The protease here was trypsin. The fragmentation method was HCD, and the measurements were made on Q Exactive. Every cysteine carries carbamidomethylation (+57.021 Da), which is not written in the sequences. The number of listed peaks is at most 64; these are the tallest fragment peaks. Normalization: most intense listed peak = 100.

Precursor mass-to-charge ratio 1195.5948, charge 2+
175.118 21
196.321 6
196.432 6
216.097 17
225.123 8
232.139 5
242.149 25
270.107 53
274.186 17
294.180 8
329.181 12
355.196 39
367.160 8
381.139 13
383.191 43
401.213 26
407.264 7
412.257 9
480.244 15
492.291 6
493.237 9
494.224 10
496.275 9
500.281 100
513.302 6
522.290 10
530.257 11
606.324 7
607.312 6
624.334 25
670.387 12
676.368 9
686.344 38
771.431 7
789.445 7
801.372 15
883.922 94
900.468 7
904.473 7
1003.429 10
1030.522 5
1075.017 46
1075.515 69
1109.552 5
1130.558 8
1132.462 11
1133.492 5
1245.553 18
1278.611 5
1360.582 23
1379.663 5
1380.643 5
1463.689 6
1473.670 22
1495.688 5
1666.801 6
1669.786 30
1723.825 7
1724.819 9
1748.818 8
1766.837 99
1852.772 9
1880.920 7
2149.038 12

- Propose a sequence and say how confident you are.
  LQPGDLPPVLDIESDDGVEPER (firm)

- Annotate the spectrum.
  1766.837 is y16 | 883.922 is y16++ | 1075.515 is y20++ isotope | 270.107 is internal-PGD | 1075.017 is y20++ | 383.191 is internal-PGDL | 686.344 is y6 | 1669.786 is y15 | 401.213 is y3 | 242.149 is b2 | 624.334 is b6 | 1360.582 is y12 | 1473.670 is y13 | 175.118 is y1 | 1245.553 is y11 | 480.244 is internal-PGDLP | 801.372 is y7 | 2149.038 is y20 | 530.257 is y4 | 1132.462 is y10 | 494.224 is b5-NH3 | 522.290 is internal-PPVLD | 1003.429 is y9 | 493.237 is b5-H2O | 1748.818 is y16-H2O | 225.123 is b2-NH3 | 294.180 is internal-PPV | 606.324 is b6-H2O | 407.264 is internal-LPPV | 607.312 is b6-NH3

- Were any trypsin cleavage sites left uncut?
  Count: 0.

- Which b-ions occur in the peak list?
  b2 and b6.